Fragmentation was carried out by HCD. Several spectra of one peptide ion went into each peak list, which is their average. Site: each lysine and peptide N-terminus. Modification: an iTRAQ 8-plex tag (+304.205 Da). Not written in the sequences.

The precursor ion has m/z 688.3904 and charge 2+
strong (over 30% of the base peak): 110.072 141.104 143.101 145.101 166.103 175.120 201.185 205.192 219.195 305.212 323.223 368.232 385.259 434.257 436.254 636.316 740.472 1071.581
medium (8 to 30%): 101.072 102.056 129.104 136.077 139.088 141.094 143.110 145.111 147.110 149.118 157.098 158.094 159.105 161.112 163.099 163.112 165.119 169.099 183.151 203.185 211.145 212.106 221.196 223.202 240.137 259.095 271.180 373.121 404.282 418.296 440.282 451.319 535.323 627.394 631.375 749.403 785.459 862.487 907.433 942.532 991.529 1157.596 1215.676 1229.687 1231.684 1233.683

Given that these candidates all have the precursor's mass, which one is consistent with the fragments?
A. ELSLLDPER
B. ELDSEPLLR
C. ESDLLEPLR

The answer is C.

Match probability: 99%
Peak labels: 175.120 is y1, 385.259 is y3, 636.316 is b3, 305.212 is intact tag, 740.472 is y6, 434.257 is b1, 368.232 is y3-NH3, 942.532 is y8, 749.403 is b4, 991.529 is b6, 102.056 is imm(E), 862.487 is b5, 158.094 is y1-NH3, 271.180 is y2-NH3, 627.394 is y5